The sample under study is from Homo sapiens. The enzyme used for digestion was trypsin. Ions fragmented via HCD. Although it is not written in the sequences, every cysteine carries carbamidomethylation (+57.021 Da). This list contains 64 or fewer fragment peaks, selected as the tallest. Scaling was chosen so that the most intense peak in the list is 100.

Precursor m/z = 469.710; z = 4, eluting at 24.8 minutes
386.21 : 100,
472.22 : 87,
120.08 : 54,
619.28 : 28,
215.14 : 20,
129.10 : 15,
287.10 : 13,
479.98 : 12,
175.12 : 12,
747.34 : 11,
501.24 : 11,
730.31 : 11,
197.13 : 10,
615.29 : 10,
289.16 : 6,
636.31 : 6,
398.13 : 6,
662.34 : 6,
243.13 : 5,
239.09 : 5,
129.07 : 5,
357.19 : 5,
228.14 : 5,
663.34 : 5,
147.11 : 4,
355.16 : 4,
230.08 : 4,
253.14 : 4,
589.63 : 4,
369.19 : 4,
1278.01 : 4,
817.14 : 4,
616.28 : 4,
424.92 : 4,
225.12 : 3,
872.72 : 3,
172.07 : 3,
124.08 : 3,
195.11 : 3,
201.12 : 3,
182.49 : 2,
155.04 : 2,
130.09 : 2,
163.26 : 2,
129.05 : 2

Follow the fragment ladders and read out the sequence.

The precursor ion at m/z 469.710 carries charge 4+, so its neutral mass is 1874.811 Da.

The y-ion series, read from the C-terminus, with a start of 19.018 (water plus a proton):
y1 175.12: +156.10 = R
y2 289.16: +114.04 = N
y3 386.21: +97.05 = P
y4 501.24: +115.03 = D
y5 615.29: +114.05 = N
y6 730.31: +115.02 = D
Step from the last y ion to MH+: 1145.51 = an unread stretch

b ladder, read from the N-terminal end, beginning with a proton (1.007):
b2 228.14: +227.13 = possibly A + R, or L/I + N, or Q + V
b3 357.19: +129.05 = E
b4 472.22: +115.03 = D
b5 619.28: +147.06 = F
b6 747.34: +128.06 = Q

b 747.34 plus y 730.31 differs from the neutral mass plus two protons by 399.18 = an unread stretch

These singly charged ions give only part of the sequence: {227.13}EDFQ{399.18}DNDPNR.

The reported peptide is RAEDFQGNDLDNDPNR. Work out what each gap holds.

227.13: RA, 227.138 by calculation
399.18: GNDL, 399.175 by calculation
Total: 1874.814 Da calculated, 1874.811 Da from the precursor.

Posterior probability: 0.99
Fragment annotation:
* 175.12 = y1
* 289.16 = y2
* 386.21 = y3
* 501.24 = y4
* 615.29 = y5
* 730.31 = y6
* 228.14 = b2
* 357.19 = b3
* 472.22 = b4
* 619.28 = b5
* 747.34 = b6
* 369.19 = y3-NH3
* 172.07 = internal-GN
* 230.08 = internal-ND
* 287.10 = internal-GND
* 120.08 = imm(F)